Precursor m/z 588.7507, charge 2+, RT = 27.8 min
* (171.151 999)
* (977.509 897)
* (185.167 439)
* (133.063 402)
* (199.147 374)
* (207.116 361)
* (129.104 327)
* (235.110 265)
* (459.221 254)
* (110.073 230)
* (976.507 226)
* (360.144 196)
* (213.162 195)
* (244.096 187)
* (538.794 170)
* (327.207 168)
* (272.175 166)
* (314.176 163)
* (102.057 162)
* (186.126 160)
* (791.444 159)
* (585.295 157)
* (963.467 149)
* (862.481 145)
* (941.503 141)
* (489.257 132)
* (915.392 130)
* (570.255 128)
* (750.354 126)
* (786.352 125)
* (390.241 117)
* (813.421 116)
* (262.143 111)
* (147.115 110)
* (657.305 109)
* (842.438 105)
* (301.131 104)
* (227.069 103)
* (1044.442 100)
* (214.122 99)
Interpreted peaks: y1+ +N (133.06) | b2+ +HY (301.13) | b5+ +LNE (657.31) | b6+ +E (786.35) | b7+ +E (915.39) | b8+ +E (1044.44) | y2-H2O+ (244.10) | imm. E (102.06) | imm. H (110.07)
Best candidate: HYLNEEEEN
How sure: high, 99%
Close rivals: none close
Elemental formula: C49H69N13O21
Calculated mass: 1175.4731 Da
Precursor error: +11.7 ppm
Matched intensity: 18%
Bonds covered: 5 of 8
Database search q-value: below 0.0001
From protein: Uncharacterized protein (KII88_07070, A0AB35G092)
Position in protein: 60-68
Species: Leuconostoc gelidum
Measured neutral mass: 1175.487 Da
Residues whose order the peaks leave open: H1-Y2, L3-E5

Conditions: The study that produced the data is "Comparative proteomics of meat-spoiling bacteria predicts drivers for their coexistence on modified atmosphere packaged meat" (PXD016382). Sample details: material: bacterial cells; medium: meat simulation medium; time: exponential growth phase. Protein cleavage by trypsin. Mass spectrometer: Q Exactive HF-X. Fragmentation method: HCD.